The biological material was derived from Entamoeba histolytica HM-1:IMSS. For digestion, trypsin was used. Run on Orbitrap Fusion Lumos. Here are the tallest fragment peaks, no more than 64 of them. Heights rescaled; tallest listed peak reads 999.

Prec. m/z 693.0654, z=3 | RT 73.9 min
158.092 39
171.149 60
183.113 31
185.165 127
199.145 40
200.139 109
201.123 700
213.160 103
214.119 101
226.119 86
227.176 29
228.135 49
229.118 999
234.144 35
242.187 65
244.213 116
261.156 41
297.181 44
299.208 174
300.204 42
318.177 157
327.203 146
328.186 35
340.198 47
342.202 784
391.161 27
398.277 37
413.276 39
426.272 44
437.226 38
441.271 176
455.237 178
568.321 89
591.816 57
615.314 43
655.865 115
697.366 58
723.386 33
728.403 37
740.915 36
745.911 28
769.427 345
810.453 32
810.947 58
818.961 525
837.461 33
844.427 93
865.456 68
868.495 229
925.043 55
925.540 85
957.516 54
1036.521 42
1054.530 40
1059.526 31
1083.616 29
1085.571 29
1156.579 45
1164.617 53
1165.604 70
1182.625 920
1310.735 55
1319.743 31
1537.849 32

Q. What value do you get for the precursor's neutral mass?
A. Neutral mass = 3 × (m/z − 1.00728) = 2076.174 Da.

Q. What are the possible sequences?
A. DLLVVGGLKPQLFEIHGNK (confidence 0.99)

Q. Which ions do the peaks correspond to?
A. b(2) 229.118 | y(10) 1182.625 | b(3) 342.202 | a(2) 201.123 | y(15)++ 818.961 | y(14)++ 769.427 | y(16)++ 868.495 | y(4) 455.237 | b(4) 441.271 | internal GLK 299.208 | y(3) 318.177 | internal VGGL 327.203 | internal LV-CO 185.165 | y(11)++ 655.865 | internal LV 213.160 | internal VGG 214.119 | y(7) 844.427 | y(5) 568.321 | internal PQ 226.119 | y(17)++ 13C 925.540 | y(10)-NH3 1165.604 | internal LK 242.187 | internal VV-CO 171.149 | y(6) 697.366 | y(10)++ 591.816 | y(17)++ 925.043 | y(8) 957.516 | y(10)-H2O 1164.617 | internal GGL 228.135 | internal PQLFE 615.314 | y(2) 261.156 | internal VV 199.145 | a(4) 413.276 | y(4)-H2O 437.226 | internal PQLFEI 728.403 | y(13)++ 740.915 | y(15)-NH3++ 810.453 | y(14) 1537.849 | y(9) 1085.571 | internal LL 227.176

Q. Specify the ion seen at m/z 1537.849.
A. m/z 1537.849 is y(14): the last 14 residues (GGLKPQLFEIHGNK), charge 1+.

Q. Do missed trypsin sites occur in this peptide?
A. Missed sites: 0.